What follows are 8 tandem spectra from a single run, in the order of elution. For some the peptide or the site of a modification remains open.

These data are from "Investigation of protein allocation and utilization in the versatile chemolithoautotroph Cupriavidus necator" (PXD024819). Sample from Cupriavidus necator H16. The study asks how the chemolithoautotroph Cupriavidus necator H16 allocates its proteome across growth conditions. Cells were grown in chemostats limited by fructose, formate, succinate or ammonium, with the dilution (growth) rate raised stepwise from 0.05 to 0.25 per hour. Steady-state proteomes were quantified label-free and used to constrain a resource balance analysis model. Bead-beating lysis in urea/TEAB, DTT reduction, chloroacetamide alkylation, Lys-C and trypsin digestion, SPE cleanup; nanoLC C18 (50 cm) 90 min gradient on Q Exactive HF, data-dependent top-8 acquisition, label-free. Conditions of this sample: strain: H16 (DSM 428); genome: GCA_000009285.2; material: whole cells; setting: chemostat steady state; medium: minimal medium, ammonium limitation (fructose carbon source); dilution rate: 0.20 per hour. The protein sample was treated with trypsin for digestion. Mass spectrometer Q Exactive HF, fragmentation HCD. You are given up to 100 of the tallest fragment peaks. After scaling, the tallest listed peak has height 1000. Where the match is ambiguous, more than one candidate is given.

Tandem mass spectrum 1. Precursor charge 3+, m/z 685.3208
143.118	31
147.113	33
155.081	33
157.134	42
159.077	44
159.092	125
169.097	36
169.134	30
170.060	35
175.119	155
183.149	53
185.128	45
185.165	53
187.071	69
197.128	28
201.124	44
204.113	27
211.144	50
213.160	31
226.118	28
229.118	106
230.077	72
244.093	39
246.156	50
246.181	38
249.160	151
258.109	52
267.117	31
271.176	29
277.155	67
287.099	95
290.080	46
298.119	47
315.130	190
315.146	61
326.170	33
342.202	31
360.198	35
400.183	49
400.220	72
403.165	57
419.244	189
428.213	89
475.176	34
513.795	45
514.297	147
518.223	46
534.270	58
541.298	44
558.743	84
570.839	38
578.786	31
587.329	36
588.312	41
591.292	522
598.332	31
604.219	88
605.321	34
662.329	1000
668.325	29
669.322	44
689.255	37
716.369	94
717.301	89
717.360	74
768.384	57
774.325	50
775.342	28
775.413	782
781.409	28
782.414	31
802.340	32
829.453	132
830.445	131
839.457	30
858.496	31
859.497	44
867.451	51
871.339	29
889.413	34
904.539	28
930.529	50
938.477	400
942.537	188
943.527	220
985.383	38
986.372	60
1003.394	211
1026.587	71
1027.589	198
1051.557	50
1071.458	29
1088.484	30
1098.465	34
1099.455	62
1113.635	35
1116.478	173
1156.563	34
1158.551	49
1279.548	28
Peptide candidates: {"WQC[+57.0215]ELGNN[+0.9840]LYIAGDMLR": "weak", "WQC[+57.0215]ELGN[+0.9840]NLYIAGDMLR": "very weak"}
Identified fragments, assuming the first: y1 at 175.119, y3 at 419.244, y4 at 534.270, y5 at 591.292, y6 at 662.329, y7 at 775.413, y8 at 938.477, y9 at 1051.557, b2 at 315.146, b3 at 475.176, b4 at 604.219, b5 at 717.301, b6 at 774.325, b8 at 1003.394, b9 at 1116.478, b10 at 1279.548, y2-NH3 at 271.176, y13-NH3^2 at 717.360, b2-NH3 at 298.119, b7-NH3 at 871.339, b8-H2O at 985.383, b8-NH3 at 986.372, b9-H2O at 1098.465, b9-NH3 at 1099.455, a9 at 1088.484, IA-CO internal at 157.134, IA internal at 185.128, N[+0.9840]L-CO internal at 201.124, N[+0.9840]L internal at 229.118, NN[+0.9840] internal at 230.077, AGD internal at 244.093, LY-CO internal at 249.160, LY internal at 277.155, GNN[+0.9840] internal at 287.099, C[+57.0215]E internal at 290.080, LGNN[+0.9840] internal at 400.183, C[+57.0215]EL internal at 403.165, imm(W) at 159.092

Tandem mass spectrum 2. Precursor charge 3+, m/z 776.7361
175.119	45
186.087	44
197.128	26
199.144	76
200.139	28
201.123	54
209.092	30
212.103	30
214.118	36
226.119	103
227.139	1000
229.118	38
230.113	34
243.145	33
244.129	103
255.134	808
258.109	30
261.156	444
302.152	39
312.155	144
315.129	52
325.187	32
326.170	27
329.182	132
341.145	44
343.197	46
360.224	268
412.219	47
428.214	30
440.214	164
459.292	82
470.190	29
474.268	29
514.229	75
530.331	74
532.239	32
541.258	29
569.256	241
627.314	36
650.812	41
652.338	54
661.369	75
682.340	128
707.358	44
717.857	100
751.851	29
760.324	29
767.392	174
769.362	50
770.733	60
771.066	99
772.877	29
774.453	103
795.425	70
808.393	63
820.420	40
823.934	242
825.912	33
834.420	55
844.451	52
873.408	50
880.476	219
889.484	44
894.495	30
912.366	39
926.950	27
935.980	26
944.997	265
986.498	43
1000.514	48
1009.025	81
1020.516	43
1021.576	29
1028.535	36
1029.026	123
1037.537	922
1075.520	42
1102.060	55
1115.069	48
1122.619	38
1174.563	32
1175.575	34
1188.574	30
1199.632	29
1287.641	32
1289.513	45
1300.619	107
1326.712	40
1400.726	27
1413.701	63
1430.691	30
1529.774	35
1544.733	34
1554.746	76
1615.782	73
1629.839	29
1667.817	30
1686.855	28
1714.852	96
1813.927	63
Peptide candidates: {"[+26.0157]-VEGQELLVMREEDIMAVVNK": "strong"}
Modifications: an acetaldehyde adduct on the N-terminus
Mass error: -0.0 ppm
Intensity explained: 77%
Cleavages seen: 16 of 19
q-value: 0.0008
Order taken from the database: R10-E12, N19-K20
Identified fragments: y2 at 261.156, y3 at 360.224, y4 at 459.292, y5 at 530.331, y6 at 661.369, y7 at 774.453, y8 at 889.484, y11^2 at 652.338, y12^2 at 717.857, y13^2 at 767.392, y14^2 at 823.934, y15^2 at 880.476, y16^2 at 944.997, y17^2 at 1009.025, y18^2 at 1037.537, y19^2 at 1102.060, b2 at 255.134, b3 at 312.155, b4 at 440.214, b5 at 569.256, b6 at 682.340, b7 at 795.425, b8 at 894.495, b13 at 1554.746, b14 at 1667.817, b14^2 at 834.420, y2-H2O at 243.145, y2-NH3 at 244.129, y3-NH3 at 343.197, y9-H2O at 1000.514, y14-NH3 at 1629.839, y18-H2O^2 at 1028.535, y18-NH3^2 at 1029.026, b13-NH3^2 at 769.362, b14-NH3^2 at 825.912, b16-NH3^2 at 926.950, a2 at 227.139, a4 at 412.219, a5 at 541.258, precursor-H2O^3 at 770.733, precursor-NH3^3 at 771.066, GQ internal at 186.087, VV internal at 199.144, DI-CO internal at 201.123, VN internal at 214.118, DI internal at 229.118, QE-CO internal at 230.113, QE internal at 258.109, MAV internal at 302.152, EGQ internal at 315.129, GQEL internal at 428.214

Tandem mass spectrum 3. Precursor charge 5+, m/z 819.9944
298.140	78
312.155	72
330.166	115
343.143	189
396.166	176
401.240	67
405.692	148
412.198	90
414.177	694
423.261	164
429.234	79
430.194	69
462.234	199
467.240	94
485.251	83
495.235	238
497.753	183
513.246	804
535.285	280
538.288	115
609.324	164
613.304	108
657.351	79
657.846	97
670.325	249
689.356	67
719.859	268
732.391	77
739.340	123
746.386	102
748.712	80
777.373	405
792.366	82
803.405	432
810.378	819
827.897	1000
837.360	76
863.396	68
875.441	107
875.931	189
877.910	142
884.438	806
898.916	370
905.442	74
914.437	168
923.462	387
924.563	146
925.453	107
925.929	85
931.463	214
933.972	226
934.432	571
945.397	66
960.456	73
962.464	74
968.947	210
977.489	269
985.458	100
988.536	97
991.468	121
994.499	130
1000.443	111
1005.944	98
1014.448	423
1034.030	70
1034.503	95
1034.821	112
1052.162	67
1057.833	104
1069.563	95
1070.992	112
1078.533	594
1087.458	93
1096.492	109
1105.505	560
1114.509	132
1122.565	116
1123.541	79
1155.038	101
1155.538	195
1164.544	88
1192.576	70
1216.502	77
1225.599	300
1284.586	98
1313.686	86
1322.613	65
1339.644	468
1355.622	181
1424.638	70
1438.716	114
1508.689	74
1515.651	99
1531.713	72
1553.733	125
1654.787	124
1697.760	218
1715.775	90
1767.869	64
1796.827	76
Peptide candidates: {"EHFVPEAIAESYASHGAAC[+57.0215]LSVLTDVNFFQGHADYLK isolated at M+2": "very strong"}
Modifications: carbamidomethylation on C19
Chemical formula: C185H269N47O57S
Intensity explained: 78%
Cleavages seen: 27 of 36
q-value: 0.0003
Order taken from the database: E1-F3, P5-E6, S11-S14, H15-G16, Y35-K37
Identified fragments: y3 at 423.261, y4 at 538.288, y5 at 609.324, y6 at 746.386, y7 at 803.405, y8 at 931.463, y9 at 1078.533, y10 at 1225.599, y10^2 at 613.304, y11 at 1339.644, y11^2 at 670.325, y12 at 1438.716, y12^2 at 719.859, y13 at 1553.733, y13^2 at 777.373, y14 at 1654.787, y14^2 at 827.897, y15 at 1767.869, y15^2 at 884.438, y16^2 at 933.972, y17^2 at 977.489, y18^2 at 1034.030, y29^3 at 1057.833, b3 at 414.177, b4 at 513.246, b6 at 739.340, b7 at 810.378, b7^2 at 405.692, b8 at 923.462, b8^2 at 462.234, b9 at 994.499, b9^2 at 497.753, b10 at 1123.541, b14 at 1531.713, b16^2 at 863.396, b17 at 1796.827, b17^2 at 898.916, b18^2 at 934.432, b19^2 at 1014.448, b20^2 at 1070.992, b21^2 at 1114.509, y8-NH3 at 914.437, y11-NH3 at 1322.613, y15-H2O^2 at 875.441, y15-NH3^2 at 875.931, y16-NH3^2 at 925.453, b3-H2O at 396.166, b4-H2O at 495.235, b7-H2O at 792.366, b12-H2O at 1355.622, b21-H2O^2 at 1105.505, b22-H2O^2 at 1155.038, a4 at 485.251, PEA internal at 298.140, LTD-H2O internal at 312.155, LTD internal at 330.166, SVLT internal at 401.240, VLTD internal at 429.234, TDVN internal at 430.194, b22-H2O^2+i at 1155.538

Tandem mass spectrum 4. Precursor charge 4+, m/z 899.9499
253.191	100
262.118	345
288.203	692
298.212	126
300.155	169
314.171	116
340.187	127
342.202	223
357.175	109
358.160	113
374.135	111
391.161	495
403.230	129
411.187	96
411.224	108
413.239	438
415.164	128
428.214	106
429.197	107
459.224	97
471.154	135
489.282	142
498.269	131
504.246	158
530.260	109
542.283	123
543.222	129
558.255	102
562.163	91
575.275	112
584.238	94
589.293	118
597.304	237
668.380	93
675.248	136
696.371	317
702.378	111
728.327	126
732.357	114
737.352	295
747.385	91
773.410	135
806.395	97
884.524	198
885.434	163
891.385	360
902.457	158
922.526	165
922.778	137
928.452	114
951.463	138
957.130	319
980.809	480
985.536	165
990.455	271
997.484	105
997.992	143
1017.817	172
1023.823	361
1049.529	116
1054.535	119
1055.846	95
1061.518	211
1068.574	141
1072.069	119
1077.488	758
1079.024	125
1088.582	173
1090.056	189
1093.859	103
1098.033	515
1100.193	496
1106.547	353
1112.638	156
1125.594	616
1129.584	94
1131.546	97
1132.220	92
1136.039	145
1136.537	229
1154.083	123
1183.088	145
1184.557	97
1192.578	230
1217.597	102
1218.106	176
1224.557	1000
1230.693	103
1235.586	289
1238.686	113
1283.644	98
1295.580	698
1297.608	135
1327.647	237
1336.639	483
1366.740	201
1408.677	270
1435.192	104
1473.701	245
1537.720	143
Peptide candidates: {"ALLDLEASQGNVLDHDFIAVHTEGFEALADDLR isolated at M+2": "very strong"}
Modifications: none
Chemical formula: C158H244N42O54
Intensity explained: 34%
Cleavages seen: 19 of 32
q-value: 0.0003
Order taken from the database: A1-L3, S8-Q9, G10-V12, D14-V20, A29-D30, L32-R33
Identified fragments: y2 at 288.203, y3 at 403.230, y5 at 589.293, y6 at 702.378, y7 at 773.410, y8 at 902.457, y9 at 1049.529, y10 at 1106.547, y11 at 1235.586, y12 at 1336.639, y13 at 1473.701, y13^2 at 737.352, y20^2 at 1136.039, y21^2 at 1192.578, y24^2 at 1327.647, y24^3 at 885.434, y26^2 at 1435.192, y26^3 at 957.130, y27^3 at 980.809, y28^3 at 1023.823, y29^3 at 1061.518, b3 at 298.212, b4 at 413.239, LAD internal at 300.155, LEA internal at 314.171, LLD internal at 342.202, DLE internal at 358.160, DLEA internal at 429.197, y20^2+i at 1136.537

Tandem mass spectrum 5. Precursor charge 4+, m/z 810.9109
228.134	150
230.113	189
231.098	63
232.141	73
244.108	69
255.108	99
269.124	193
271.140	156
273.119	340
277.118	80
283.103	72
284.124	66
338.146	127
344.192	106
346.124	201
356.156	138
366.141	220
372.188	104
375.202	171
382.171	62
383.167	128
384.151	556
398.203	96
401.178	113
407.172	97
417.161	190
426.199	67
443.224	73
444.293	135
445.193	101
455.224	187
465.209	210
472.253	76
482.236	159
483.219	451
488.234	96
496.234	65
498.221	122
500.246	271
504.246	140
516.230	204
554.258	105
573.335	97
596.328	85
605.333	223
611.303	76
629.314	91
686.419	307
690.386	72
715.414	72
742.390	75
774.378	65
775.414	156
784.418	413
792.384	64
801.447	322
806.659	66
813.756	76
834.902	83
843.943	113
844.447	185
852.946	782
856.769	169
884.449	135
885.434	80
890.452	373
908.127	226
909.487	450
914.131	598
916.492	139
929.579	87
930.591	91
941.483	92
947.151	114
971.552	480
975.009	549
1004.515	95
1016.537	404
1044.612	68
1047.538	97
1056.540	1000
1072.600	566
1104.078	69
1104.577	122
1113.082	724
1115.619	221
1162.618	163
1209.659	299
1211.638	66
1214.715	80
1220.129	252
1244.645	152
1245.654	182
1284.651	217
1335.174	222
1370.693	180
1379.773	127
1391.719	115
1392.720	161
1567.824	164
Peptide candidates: {"GATGNVATEDVLYMLHGMGIHTGIDLEAVVR isolated at M+1": "very strong"}
Modifications: none
Chemical formula: C140H227N39O45S2
Intensity explained: 71%
Cleavages seen: 21 of 30
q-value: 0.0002
Order taken from the database: G1-T3, G4-N5, G17-M18, G19-I20, G23-I24, A28-R31
Identified fragments: y4 at 444.293, y5 at 573.335, y6 at 686.419, y7 at 801.447, y9 at 971.552, y10 at 1072.600, y11 at 1209.659, y11^2 at 605.333, y13 at 1379.773, y13^2 at 690.386, y15 at 1567.824, y15^2 at 784.418, y16^2 at 852.946, y17^2 at 909.487, y18^2 at 975.009, y19^2 at 1056.540, y20^2 at 1113.082, y20^3 at 742.390, y21^2 at 1162.618, y21^3 at 775.414, y22^2 at 1220.129, y22^3 at 813.756, y23^2 at 1284.651, y23^3 at 856.769, y24^2 at 1335.174, y24^3 at 890.452, y25^2 at 1370.693, y25^3 at 914.131, y26^3 at 947.151, b3 at 230.113, b5 at 401.178, b6 at 500.246, y11-H2O^2 at 596.328, y16-H2O^2 at 843.943, y19-H2O^2 at 1047.538, y20-H2O^2 at 1104.078, y20-NH3^2 at 1104.577, b4-H2O at 269.124, b5-H2O at 383.167, b5-NH3 at 384.151, b6-H2O at 482.236, b6-NH3 at 483.219, b7-NH3 at 554.258, a6 at 472.253, TE internal at 231.098, TGN-H2O internal at 255.108, GNV internal at 271.140, TGN internal at 273.119, TED internal at 346.124, TGNV internal at 372.188, ATED internal at 417.161, TEDV internal at 445.193, y16-H2O^2+i at 844.447

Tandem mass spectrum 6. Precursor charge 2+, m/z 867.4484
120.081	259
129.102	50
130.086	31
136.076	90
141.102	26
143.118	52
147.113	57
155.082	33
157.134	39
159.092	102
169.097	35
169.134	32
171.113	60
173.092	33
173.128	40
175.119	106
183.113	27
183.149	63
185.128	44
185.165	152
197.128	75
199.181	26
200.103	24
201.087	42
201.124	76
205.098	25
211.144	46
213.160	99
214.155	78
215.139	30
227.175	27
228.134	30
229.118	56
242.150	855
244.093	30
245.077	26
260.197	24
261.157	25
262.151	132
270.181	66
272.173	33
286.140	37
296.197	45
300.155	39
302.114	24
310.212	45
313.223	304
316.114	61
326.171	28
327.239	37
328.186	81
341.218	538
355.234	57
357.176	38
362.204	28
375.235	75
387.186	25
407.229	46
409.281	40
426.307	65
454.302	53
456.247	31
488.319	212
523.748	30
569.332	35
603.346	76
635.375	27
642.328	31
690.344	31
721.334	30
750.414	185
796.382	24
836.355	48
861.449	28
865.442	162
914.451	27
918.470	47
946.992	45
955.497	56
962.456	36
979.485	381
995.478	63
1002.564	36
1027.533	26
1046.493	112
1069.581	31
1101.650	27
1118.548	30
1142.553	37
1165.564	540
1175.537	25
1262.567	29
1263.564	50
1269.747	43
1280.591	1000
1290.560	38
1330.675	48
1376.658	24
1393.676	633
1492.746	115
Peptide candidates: {"AGIVIDWNDFDLLSR": "very strong"}
Modifications: none
Chemical formula: C79H120N20O24
Mass error: +2.2 ppm
Intensity explained: 73%
Cleavages seen: 12 of 14
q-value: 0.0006
Order taken from the database: A1-I3
Identified fragments: y1 at 175.119, y2 at 262.151, y3 at 375.235, y4 at 488.319, y5 at 603.346, y6 at 750.414, y7 at 865.442, y8 at 979.485, y9 at 1165.564, y10 at 1280.591, y11 at 1393.676, y12 at 1492.746, b3 at 242.150, b4 at 341.218, b5 at 454.302, b6 at 569.332, y8-NH3 at 962.456, y10-NH3 at 1263.564, y11-NH3 at 1376.658, a3 at 214.155, a4 at 313.223, a5 at 426.307, GI-CO internal at 143.118, GI internal at 171.113, LS-CO internal at 173.128, LS-H2O internal at 183.113, IV-CO internal at 185.165, LL-CO internal at 199.181, LS internal at 201.124, IV internal at 213.160, LL internal at 227.175, ID internal at 229.118, GIV internal at 270.181, DW internal at 302.114, VID internal at 328.186, imm(F) at 120.081, imm(W) at 159.092

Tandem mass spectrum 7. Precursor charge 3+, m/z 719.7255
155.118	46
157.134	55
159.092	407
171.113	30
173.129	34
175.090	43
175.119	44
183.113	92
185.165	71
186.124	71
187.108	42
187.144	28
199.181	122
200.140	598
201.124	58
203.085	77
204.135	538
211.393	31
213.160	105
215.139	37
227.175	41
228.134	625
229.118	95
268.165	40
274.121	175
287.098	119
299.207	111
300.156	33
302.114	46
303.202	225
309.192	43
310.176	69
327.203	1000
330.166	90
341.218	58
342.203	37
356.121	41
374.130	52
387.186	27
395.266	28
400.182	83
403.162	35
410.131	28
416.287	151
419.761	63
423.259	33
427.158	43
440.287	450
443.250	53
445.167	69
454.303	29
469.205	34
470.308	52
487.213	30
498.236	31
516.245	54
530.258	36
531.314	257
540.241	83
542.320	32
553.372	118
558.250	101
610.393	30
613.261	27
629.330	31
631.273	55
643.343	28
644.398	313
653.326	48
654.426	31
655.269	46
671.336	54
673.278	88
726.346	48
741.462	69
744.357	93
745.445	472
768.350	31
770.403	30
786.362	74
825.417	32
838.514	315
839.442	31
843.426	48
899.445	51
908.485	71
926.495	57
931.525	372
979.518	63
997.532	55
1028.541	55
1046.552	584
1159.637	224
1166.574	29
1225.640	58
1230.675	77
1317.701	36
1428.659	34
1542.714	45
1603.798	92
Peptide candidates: {"NLVIIGGGDSALDWTLDLVGK isolated at M+1": "very strong"}
Modifications: none
Chemical formula: C97H158N24O31
Intensity explained: 77%
Cleavages seen: 16 of 20
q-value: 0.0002
Order taken from the database: N1-L2, G7-D9, G20-K21
Identified fragments: y2 at 204.135, y3 at 303.202, y4 at 416.287, y5 at 531.314, y6 at 644.398, y7 at 745.445, y8 at 931.525, y9 at 1046.552, y10 at 1159.637, y11 at 1230.675, y12 at 1317.701, y16 at 1603.798, b2 at 228.134, b3 at 327.203, b4 at 440.287, b5 at 553.372, b6 at 610.393, b10 at 926.495, b11 at 997.532, b13 at 1225.640, y2-H2O at 186.124, y2-NH3 at 187.108, y9-H2O at 1028.541, b3-H2O at 309.192, b3-NH3 at 310.176, b4-NH3 at 423.259, b10-H2O at 908.485, b11-H2O at 979.518, a2 at 200.140, a3 at 299.207, IG internal at 171.113, LV-CO internal at 185.165, TL-CO internal at 187.144, II-CO internal at 199.181, LD-CO internal at 201.124, LV internal at 213.160, TL internal at 215.139, II internal at 227.175, LD internal at 229.118, DW-CO internal at 274.121, GGGD internal at 287.098, ALD internal at 300.156, DW internal at 302.114, TLD internal at 330.166, IIGG internal at 341.218, LDL internal at 342.203, DSAL internal at 387.186, DWT internal at 403.162, TLDL internal at 443.250, LDWT internal at 516.245, imm(W) at 159.092

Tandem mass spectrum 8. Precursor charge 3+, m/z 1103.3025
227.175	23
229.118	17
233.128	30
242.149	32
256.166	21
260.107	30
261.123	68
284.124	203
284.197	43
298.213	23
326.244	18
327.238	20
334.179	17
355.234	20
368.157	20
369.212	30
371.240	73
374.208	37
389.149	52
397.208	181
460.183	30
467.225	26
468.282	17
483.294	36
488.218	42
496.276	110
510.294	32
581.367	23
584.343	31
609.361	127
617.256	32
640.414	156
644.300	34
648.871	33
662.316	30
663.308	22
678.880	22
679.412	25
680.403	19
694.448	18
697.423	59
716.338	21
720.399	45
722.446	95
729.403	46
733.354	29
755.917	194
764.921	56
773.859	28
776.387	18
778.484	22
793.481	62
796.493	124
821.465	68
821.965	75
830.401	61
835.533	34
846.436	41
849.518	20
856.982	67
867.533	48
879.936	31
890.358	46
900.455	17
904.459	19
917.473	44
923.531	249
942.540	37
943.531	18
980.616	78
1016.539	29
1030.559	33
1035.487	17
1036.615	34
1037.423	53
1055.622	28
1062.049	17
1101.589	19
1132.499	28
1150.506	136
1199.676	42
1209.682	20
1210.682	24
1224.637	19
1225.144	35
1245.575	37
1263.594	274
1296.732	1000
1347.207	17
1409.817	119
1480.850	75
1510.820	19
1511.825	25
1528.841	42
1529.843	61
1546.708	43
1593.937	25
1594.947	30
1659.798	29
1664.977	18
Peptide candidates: {"ALGLQTLVAINDFTALALALPYLPADGLVPVR isolated at M+2": "very strong"}
Modifications: none
Chemical formula: C155H253N37O42
Intensity explained: 54%
Cleavages seen: 20 of 31
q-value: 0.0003
Order taken from the database: A1-G3, N11-D12, F13-A15, P24-D26, G27-V29, P30-R32
Identified fragments: y3 at 371.240, y6 at 640.414, y9 at 923.531, y10 at 1036.615, y11 at 1199.676, y12 at 1296.732, y12^2 at 648.871, y13 at 1409.817, y14 at 1480.850, y15 at 1593.937, y16 at 1664.977, b3 at 242.149, b4 at 355.234, b5 at 483.294, b6 at 584.343, b7 at 697.423, b8 at 796.493, b9 at 867.533, b10 at 980.616, b12 at 1209.682, b15 at 1528.841, y10-NH3^2 at 510.294, b7-H2O at 679.412, b7-NH3 at 680.403, b8-H2O at 778.484, b9-H2O at 849.518, b15-H2O at 1510.820, b15-NH3 at 1511.825, a4 at 327.238, PY-CO internal at 233.128, ALA internal at 256.166, PY internal at 261.123, PAD internal at 284.124, LGL internal at 284.197, LAL internal at 298.213, LPY internal at 374.208, LPAD internal at 397.208, b12+i at 1210.682, b15+i at 1529.843, y15+i at 1594.947